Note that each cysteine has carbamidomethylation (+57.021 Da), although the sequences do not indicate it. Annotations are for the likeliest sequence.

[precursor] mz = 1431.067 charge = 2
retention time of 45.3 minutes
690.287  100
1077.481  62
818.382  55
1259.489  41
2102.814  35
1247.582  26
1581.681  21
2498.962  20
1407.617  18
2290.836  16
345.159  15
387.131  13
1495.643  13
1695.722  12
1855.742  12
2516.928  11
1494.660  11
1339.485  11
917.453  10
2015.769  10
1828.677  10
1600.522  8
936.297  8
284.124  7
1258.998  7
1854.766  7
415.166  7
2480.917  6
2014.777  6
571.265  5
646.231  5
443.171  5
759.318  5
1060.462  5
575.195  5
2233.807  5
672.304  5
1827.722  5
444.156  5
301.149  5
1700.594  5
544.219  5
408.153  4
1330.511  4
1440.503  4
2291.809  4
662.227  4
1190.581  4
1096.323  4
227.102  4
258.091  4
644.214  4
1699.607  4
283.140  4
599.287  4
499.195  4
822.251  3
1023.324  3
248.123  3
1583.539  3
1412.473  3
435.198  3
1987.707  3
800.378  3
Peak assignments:
y7: 690.29
y10: 1077.48
y8: 818.38
y19: 2102.81
y12: 1247.58
y15: 1581.68
y23-18: 2498.96
y13: 1407.62
y21: 2290.84
b3: 345.16
CPE internal: 387.13
y16: 1695.72
y17: 1855.74
y23: 2516.93
y14: 1494.66
y9: 917.45
y18: 2015.77
PEG internal: 284.12
y23^2+: 1259.00
PEGM internal: 415.17
b5: 571.27
PGGAC internal: 443.17
b7: 759.32
y10-17: 1060.46
CPEG internal: 444.16
PGGACT internal: 544.22
y3: 408.15
y24-17^2+: 1330.51
PEGMSC internal: 662.23
y11: 1190.58
PE internal: 227.10
CP internal: 258.09
PGGA internal: 283.14
y2: 248.12
y8-18: 800.38
Best hit: AICPEGMSCCNSSCGICVKPGGACTQ
Confidence: very strong
Cleavages seen: 17 of 25; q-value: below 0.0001; Taxon: Sordaria macrospora; Order not fixed by the main ion series: A1-C3, P4-E5, G6-M7, P20-A23, T25-Q26

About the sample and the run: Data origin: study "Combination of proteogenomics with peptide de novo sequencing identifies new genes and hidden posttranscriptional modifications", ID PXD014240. Sample species: Sordaria macrospora. Experimental condition: strain: R19027 (wild type); genotype: wild type; genome: PRJNA391581; material: mycelium; time: 7 days; medium: BMM liquid medium; method: trypsin digestion, pH 8. The peptides result from digestion with trypsin.